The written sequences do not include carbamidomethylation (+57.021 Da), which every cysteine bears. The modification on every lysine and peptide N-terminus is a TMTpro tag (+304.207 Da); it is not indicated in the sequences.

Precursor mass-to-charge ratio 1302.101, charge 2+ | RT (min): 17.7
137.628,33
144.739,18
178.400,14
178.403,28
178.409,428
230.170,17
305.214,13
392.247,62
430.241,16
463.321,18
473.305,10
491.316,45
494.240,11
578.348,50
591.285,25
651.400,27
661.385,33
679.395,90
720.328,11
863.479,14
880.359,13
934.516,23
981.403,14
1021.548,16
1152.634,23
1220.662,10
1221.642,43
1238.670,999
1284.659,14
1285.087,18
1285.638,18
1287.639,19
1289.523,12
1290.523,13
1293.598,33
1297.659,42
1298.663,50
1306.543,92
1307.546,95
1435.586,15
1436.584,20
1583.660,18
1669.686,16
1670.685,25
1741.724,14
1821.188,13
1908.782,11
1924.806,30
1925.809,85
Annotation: 591.285 y5; 720.328 y6 +E; 880.359 y7 +C; 981.403 y8 +T; 1306.543 y11 +PNN; 1435.586 y12 +E; 1669.686 y14 +SF; 1924.806 y17 +PSA; 392.247 b1 +S; 491.316 b2 +V; 578.348 b3 +S; 679.395 b4 +T; 863.479 b6 +PS; 934.516 b7 +A; 1021.548 b8 +S; 1297.659 b10 +FE; 1289.523 y11-NH3; 473.305 b2-H2O; 661.385 b4-H2O; 463.321 a2; 651.400 a4; 1293.598 precursor-NH3^2+; 305.214 tag ion; 1290.523 y11-NH3 13C; 1298.663 b10 13C; 1307.546 y11 13C; 1436.584 y12 13C; 1670.685 y14 13C
Interpretation: SVSTPSASFEPNNTCENSQSR - near certain, 99%
PTMs: only the fixed ones
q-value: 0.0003
Observed mass: 2602.187 Da
Termini: one end was not made by the enzyme

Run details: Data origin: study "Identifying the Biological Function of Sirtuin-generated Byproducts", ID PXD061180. The specimen is from Homo sapiens. Recorded for this sample: strain: HCT116; material: cell lysate; extract: soluble fraction after 48-58 °C heat gradient; multiplexed treatments: water control, O-acetyl-ADP-ribose, ADP-ribose, nicotinamide, NAD, AMP (1 mM each). Enzyme: trypsin. The fragmentation method was HCD, and the measurements were made on Orbitrap Fusion Lumos.